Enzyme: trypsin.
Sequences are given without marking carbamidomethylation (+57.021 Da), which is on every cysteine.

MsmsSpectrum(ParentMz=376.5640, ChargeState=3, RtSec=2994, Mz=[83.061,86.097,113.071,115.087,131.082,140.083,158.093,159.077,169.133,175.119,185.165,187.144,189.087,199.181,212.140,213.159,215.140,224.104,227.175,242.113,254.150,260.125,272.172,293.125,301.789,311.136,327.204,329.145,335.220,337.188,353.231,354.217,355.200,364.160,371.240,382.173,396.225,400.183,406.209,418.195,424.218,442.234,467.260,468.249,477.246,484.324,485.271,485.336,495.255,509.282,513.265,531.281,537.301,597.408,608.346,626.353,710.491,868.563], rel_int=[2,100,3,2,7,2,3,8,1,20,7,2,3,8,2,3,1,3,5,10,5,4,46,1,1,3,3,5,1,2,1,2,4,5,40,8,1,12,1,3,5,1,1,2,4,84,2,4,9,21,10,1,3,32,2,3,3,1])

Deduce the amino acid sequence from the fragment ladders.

The precursor m/z of 376.5640 at charge 3+ translates to a neutral mass of 1126.670 Da.

Starting from water plus a proton (19.018), the y series reads from the C-terminus:
y1 175.119: +156.101 = R
y2 272.172: +97.053 = P
y3 371.240: +99.068 = V
y4 484.324: +113.084 = L/I
y5 597.408: +113.084 = L/I
y6 710.491: +113.083 = L/I
y8 868.563: +158.072 = a gap consistent with A + S, or G + T
The last y ion falls 259.11 short of MH+, which corresponds to a gap consistent with C(+57.02) + V, or M + Q

b ladder, read from the N-terminal end, beginning with a proton (1.007):
b2 159.077: +158.070 = a gap consistent with A + S, or G + T
b3 260.125: +101.048 = T
b5 418.195: +158.070 = a gap consistent with A + S, or G + T
b6 531.281: +113.086 = L/I

Together the steps give (158.070 Da)T(158.070 Da)LLLVPR, with each open stretch written as its mass. Any L could be I.

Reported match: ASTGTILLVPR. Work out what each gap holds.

158.070: AS, 158.069 by calculation
158.070: GT, 158.069 by calculation
The peptide's calculated mass is 1126.671 Da.

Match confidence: 99%
Identified fragments: y1 175.119, y2 272.172, y3 371.240, y4 484.324, y5 597.408, y6 710.491, y8 868.563, b2 159.077, b3 260.125, b5 418.195, b6 531.281, y1-17 158.093, y3-18 353.231, y3-17 354.217, b3-18 242.113, b5-18 400.183, b6-18 513.265, b7-18 626.353, a2 131.082, int. LV-28 185.165, int. TI-28 187.144, int. ST 189.087, int. IL-28 199.181, int. LV 213.159, int. TI 215.140, int. IL 227.175, imm. L/I 86.097